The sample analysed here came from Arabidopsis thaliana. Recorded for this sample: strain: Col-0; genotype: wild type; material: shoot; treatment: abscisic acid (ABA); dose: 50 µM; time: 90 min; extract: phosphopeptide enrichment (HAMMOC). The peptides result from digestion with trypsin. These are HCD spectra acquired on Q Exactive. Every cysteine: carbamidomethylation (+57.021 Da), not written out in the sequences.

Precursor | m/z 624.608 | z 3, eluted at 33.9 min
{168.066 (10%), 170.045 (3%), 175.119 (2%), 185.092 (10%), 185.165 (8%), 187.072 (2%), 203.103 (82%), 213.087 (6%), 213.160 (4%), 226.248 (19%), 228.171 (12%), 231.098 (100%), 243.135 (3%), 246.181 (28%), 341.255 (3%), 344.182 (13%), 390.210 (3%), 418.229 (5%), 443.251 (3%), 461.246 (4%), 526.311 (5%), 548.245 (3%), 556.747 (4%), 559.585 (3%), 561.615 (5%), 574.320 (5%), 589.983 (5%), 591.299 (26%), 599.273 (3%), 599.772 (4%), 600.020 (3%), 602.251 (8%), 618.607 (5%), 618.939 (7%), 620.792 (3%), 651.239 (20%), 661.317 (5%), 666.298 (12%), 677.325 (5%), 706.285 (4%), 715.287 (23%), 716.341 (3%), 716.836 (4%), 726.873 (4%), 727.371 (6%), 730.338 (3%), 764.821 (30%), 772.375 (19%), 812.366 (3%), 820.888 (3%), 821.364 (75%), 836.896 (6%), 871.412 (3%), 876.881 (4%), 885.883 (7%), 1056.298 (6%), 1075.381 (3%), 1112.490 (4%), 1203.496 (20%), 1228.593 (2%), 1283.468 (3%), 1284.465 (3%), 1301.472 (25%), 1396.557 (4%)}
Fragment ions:
246.181,y2
418.229,y4
661.317,y6
1075.381,y9
1301.472,y11
651.239,y11^2+
715.287,y12^2+
764.821,y13^2+
821.364,y14^2+
885.883,y15^2+
231.098,b2
344.182,b3
443.251,b4
228.171,y2-18
730.338,y7-98
1203.496,y11-98
1283.468,y11-18
602.251,y11-98^2+
666.298,y12-98^2+
706.285,y12-18^2+
772.375,y14-98^2+
836.896,y15-98^2+
876.881,y15-18^2+
213.087,b2-18
203.103,a2
618.607,p-18^3+
618.939,p-17^3+
185.165,int. IV-28
187.072,int. EG
213.160,int. IV
243.135,int. EI
341.255,int. IVK
1284.465,y11-18 isotope
Potential peptides:
1. TEIVKPESCS(+79.97)NEGDVK - more likely than not
2. TEIVKPES(+79.97)CSNEGDVK - less likely
Observed mass: 1870.802 Da